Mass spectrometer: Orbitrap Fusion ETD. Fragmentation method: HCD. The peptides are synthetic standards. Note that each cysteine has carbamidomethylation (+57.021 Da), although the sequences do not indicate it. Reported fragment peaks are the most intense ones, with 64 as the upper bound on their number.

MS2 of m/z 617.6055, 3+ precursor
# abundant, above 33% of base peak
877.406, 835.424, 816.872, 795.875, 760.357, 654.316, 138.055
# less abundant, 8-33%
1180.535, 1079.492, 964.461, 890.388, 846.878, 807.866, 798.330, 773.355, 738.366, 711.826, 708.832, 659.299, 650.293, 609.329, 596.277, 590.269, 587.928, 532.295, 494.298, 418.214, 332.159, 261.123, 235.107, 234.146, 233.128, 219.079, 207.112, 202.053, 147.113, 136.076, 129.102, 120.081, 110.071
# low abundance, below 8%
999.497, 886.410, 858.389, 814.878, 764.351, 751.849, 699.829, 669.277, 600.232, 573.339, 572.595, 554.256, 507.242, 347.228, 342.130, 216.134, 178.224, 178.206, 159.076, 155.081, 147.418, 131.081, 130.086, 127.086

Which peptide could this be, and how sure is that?
SMSEVHTDEPEDFISK 90%

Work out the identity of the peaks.
y14^2+ 816.872
y7 835.424
y2 234.146
y7^2+ 418.214
y11^2+ 659.299
y14-18^2+ 807.866
y10 1180.535
imm F 120.081
y4 494.298
imm H 110.071
y1-18 129.102
y1 147.113
y5 609.329
y12^2+ 708.832
y6 738.366
y11-18^2+ 650.293
y13^2+ 773.355
y9 1079.492
b2 219.079
y8 964.461
y13-18^2+ 764.351
internal DEP 342.130
y3 347.228
y12-18^2+ 699.829
y2-18 216.134
y1-17 130.086